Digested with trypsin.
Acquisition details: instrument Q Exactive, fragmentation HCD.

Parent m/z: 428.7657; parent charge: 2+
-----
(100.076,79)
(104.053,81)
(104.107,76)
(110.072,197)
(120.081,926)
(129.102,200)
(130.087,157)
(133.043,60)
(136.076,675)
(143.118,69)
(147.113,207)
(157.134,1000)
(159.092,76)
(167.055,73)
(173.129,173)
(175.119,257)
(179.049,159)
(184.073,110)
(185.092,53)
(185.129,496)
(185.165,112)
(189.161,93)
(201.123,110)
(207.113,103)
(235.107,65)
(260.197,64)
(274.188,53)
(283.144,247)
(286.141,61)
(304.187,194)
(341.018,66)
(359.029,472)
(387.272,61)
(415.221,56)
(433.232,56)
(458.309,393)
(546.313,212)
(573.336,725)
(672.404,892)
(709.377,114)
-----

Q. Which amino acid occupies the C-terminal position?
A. Arginine, symbol R.

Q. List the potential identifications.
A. ALVDALVR, 99%

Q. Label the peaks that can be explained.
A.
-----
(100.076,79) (?)
(104.053,81) (?)
(104.107,76) (?)
(110.072,197) (?)
(120.081,926) (?)
(129.102,200) (?)
(130.087,157) (?)
(133.043,60) (?)
(136.076,675) (?)
(143.118,69) (?)
(147.113,207) (?)
(157.134,1000) (a2)
(159.092,76) (?)
(167.055,73) (?)
(173.129,173) (?)
(175.119,257) (y1)
(179.049,159) (?)
(184.073,110) (?)
(185.092,53) (?)
(185.129,496) (b2)
(185.165,112) (?)
(189.161,93) (?)
(201.123,110) (?)
(207.113,103) (?)
(235.107,65) (?)
(260.197,64) (?)
(274.188,53) (y2)
(283.144,247) (?)
(286.141,61) (internal-VDA)
(304.187,194) (?)
(341.018,66) (?)
(359.029,472) (?)
(387.272,61) (y3)
(415.221,56) (?)
(433.232,56) (?)
(458.309,393) (y4)
(546.313,212) (?)
(573.336,725) (y5)
(672.404,892) (y6)
(709.377,114) (?)
-----